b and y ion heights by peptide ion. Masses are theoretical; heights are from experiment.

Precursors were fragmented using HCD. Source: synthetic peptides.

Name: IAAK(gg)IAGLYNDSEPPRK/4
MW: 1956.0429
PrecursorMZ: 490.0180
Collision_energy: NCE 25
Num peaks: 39
147.113 3 y1
185.128 24 b2
249.163 15 y4²⁺
249.655 3 b4²⁺
256.166 3 b3
306.197 4 b5²⁺
341.716 6 b6²⁺
357.201 4 y6²⁺
369.181 3 y9³⁺
400.267 4 y3
406.875 4 y10³⁺
414.714 4 y7²⁺
426.769 2 b8²⁺
449.561 4 y12³⁺
471.736 24 y8²⁺
497.319 55 y4
498.303 29 b4
553.267 63 y9²⁺
565.322 2 b10²⁺
567.969 12 y14³⁺
591.648 32 y15³⁺
604.320 2 b16³⁺
609.809 17 y10²⁺
611.388 14 b5
615.327 33 y16³⁺
626.362 12 y5
638.320 100 y11²⁺
666.351 2 b12²⁺
673.839 68 y12²⁺
682.425 4 b6
713.394 16 y6
730.381 26 y13²⁺
730.873 22 b13²⁺
739.446 12 b7
828.421 12 y7
851.450 4 y14²⁺
852.530 6 b8
942.464 12 y8
1105.527 4 y9

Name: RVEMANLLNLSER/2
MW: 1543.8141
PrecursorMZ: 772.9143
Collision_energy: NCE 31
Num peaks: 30
175.119 100 y1
256.177 6 b2
304.162 5 y2
351.174 2 b6²⁺
385.219 37 b3
391.194 8 y3
407.716 11 b7²⁺
464.258 7 b8²⁺
504.278 8 y4
516.260 6 b4
521.279 5 b9²⁺
577.821 9 b10²⁺
587.297 7 b5
618.321 9 y5
621.337 3 b11²⁺
694.864 2 y12²⁺
701.340 21 b6
731.405 12 y6
814.424 32 b7
844.489 10 y7
927.508 33 b8
958.532 9 y8
1029.569 11 y9
1041.551 29 b9
1154.635 16 b10
1160.609 34 y10
1241.667 9 b11
1289.652 18 y11
1370.710 39 b12
1388.720 27 y12

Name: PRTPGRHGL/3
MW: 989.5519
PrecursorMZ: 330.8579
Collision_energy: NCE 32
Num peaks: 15
132.102 60 y1
189.123 28 y2
254.161 79 b2
318.682 15 y6²⁺
326.182 24 y3
333.196 100 b6²⁺
355.209 24 b3
401.725 25 b7²⁺
430.236 29 b8²⁺
447.257 12 y8²⁺
482.283 16 y4
509.283 18 b5
539.305 34 y5
636.358 33 y6
665.384 13 b6

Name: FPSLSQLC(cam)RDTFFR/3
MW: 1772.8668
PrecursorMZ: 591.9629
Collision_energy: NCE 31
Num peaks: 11
175.119 4 y1
245.128 7 b2
332.160 2 b3
501.235 2 y7²⁺
557.777 4 y8²⁺
570.303 5 y4
621.806 4 y9²⁺
665.322 28 y10²⁺
721.864 25 y11²⁺
765.380 100 y12²⁺
813.906 37 y13²⁺

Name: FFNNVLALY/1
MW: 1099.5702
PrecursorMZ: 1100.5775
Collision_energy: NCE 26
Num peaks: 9
295.144 3 b2
295.165 2 y2
409.187 11 b3
479.286 5 y4
523.230 28 b4
622.298 100 b5
735.382 46 b6
806.420 72 b7
919.504 60 b8

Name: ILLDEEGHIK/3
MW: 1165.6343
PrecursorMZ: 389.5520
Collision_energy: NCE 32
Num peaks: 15
147.113 14 y1
227.175 26 b2
227.642 1 y4²⁺
260.197 16 y2
397.256 15 y3
414.198 3 y7²⁺
454.277 35 y4
455.286 7 b4
470.740 3 y8²⁺
583.320 30 y5
584.329 8 b5
712.362 39 y6
713.372 12 b6
827.389 100 y7
940.473 18 y8

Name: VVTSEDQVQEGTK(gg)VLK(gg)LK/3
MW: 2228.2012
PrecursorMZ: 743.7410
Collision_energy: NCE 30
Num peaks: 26
147.113 15 y1
199.144 86 b2
260.197 25 y2
300.192 12 b3
478.816 5 y6²⁺
502.335 40 y3
529.340 6 y7²⁺
557.851 7 y8²⁺
615.419 44 y4
686.401 8 y10²⁺
714.487 30 y5
735.936 12 y11²⁺
799.965 12 y12²⁺
857.478 26 y13²⁺
922.000 22 y14²⁺
956.625 10 y6
965.516 37 y15²⁺
985.513 4 b16²⁺
1016.039 100 y16²⁺
1057.673 11 y7
1065.574 9 y17²⁺
1114.694 44 y8
1243.737 34 y9
1273.591 9 b12
1371.795 30 y10
1470.864 15 y11

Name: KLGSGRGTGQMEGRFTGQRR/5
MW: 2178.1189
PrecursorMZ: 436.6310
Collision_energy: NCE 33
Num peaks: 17
175.119 97 y1
242.186 6 b2
326.518 71 y8³⁺
382.712 9 y6²⁺
407.730 6 b9²⁺
413.212 12 y10³⁺
474.905 12 y12³⁺
489.273 24 y8²⁺
527.595 18 y14³⁺
537.280 6 b11²⁺
553.794 12 y9²⁺
555.283 3 b16³⁺
598.636 6 y16³⁺
619.315 15 y10²⁺
627.647 26 y17³⁺
646.654 100 y18³⁺
711.855 6 y12²⁺

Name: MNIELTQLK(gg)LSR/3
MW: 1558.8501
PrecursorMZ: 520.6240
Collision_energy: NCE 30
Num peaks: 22
175.119 14 y1
246.091 77 b2
262.151 36 y2
309.190 8 y4²⁺
359.175 12 b3
365.732 16 y5²⁺
375.235 59 y3
429.761 8 y6²⁺
480.285 29 y7²⁺
488.217 9 b4
536.827 28 y8²⁺
601.349 25 y9²⁺
617.373 100 y4
657.891 27 y10²⁺
702.349 3 b6
714.912 12 y11²⁺
730.457 83 y5
830.408 3 b7
858.516 34 y6
959.563 45 y7
1072.647 22 y8
1201.690 18 y9

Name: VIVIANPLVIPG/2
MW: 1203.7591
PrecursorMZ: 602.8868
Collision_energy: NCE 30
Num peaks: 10
173.092 100 y2
213.160 13 b2
286.176 8 y3
312.228 8 b3
425.312 4 b4
496.349 4 b5
610.392 11 b6
707.445 10 b7
820.529 11 b8
919.598 5 b9